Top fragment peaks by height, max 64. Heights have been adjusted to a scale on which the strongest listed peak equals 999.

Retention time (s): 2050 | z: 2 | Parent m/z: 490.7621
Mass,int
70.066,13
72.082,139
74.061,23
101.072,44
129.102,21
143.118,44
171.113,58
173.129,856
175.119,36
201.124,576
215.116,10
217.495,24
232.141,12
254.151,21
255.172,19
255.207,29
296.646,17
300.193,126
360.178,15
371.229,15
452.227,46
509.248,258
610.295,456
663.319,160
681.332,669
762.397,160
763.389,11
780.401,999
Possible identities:
#1 TVVATGGYGR, 99%
Modifications: none
Molecular formula: C42H69N13O14
Backbone bonds with an ion: 7 of 9
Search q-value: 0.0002
From protein: Succinate dehydrogenase [ubiquinone] flavoprotein subunit, mitochondrial (SDHA, P31040)
Position in protein: 252-261
Measured neutral mass: 979.510 Da
Matched peaks: 72.082: imm V, 74.061: a1, 143.118: int. VA-CO, 171.113: int. VA, 173.129: a2, 175.119: y1, 201.124: b2, 215.116: y2-NH3, 232.141: y2, 296.646: y6-H2O++, 300.193: b3, 371.229: b4, 452.227: y4, 509.248: y5, 610.295: y6, 663.319: y7-H2O, 681.332: y7, 762.397: y8-H2O, 780.401: y8

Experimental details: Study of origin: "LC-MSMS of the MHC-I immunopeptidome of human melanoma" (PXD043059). Sampled organism(s): Homo sapiens. Experimental condition: extract: MHC class I immunoprecipitated peptides. Measurement was carried out with no protease digestion. Data acquired on orbitrap.